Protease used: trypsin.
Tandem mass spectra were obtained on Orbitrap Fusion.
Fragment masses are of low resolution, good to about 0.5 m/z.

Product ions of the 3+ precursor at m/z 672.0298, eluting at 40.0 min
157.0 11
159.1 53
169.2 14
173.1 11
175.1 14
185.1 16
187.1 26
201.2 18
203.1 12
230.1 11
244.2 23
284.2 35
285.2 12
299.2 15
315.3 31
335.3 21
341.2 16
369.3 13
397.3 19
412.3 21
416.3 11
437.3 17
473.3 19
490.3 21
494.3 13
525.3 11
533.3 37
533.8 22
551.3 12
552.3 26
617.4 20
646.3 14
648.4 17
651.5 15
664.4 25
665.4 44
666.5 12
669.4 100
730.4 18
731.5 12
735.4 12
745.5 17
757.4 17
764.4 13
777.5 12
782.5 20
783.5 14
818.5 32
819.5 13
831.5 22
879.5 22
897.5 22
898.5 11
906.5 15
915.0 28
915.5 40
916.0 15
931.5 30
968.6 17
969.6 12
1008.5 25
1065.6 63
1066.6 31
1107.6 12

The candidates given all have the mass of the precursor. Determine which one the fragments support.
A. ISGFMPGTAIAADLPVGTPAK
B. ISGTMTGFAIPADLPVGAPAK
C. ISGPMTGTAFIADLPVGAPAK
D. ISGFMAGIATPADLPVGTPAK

D, peptide ISGFMAGIATPADLPVGTPAK. The counts of b and y ions that match are 9 for A, 4 for B, 4 for C and 13 for D.

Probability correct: 99%
Assignments:
ion	m/z
y7	669.4
y11	1065.6
y11 2+	533.3
y11 isotope	1066.6
y3	315.3
b10-H2O	931.5
b7 or b14-H2O 2+	664.4
y9	897.5
y7 2+	335.3
y8	782.5
y5	473.3
b2	201.2
y10	968.6
b7-H2O	646.3
y8-H2O	764.4
b8	777.5
y10 isotope	969.6
y4	416.3
a2	173.1
a3	230.1
y9 isotope	898.5